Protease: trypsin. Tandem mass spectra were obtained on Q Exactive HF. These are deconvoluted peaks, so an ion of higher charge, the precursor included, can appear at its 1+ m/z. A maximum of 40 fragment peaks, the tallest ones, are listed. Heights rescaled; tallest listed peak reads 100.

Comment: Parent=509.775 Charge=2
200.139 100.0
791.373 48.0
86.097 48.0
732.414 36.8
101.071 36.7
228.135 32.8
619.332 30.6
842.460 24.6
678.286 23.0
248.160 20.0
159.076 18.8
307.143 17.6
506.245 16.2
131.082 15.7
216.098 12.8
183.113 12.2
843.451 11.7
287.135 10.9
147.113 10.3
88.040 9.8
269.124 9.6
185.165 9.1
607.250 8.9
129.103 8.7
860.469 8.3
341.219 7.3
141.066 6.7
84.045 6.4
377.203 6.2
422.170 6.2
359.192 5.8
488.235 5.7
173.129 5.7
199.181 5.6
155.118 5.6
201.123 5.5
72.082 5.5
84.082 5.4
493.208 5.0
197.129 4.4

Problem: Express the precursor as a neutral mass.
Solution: Evaluating 2 × (m/z − 1.00728) gives 1017.535 Da.

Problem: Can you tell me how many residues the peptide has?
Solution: Length: 9 residues.

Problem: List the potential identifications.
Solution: ASQLLEQ(+0.98)TK [99%]

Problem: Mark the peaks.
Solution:
Imm-E-H2O 84.045
Imm-K-NH3 84.082
Imm-L/I 86.097
Imm-Q 101.071
y1-H2O 129.103
a2 131.082
b2-H2O 141.066
y1 147.113
b2 159.076
internal-SQ 216.098
y2 248.160
b3-H2O 269.124
b3 287.135
y3-H2O 359.192
y3 377.203
y4-H2O 488.235
y4 506.245
y5 619.332
y6 732.414
y7-H2O 842.460
y7-NH3 843.451
y7 860.469

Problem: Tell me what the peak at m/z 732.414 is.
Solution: m/z 732.414 is identified as y6, representing the last 6 residues (LLEQTK), charge 1+.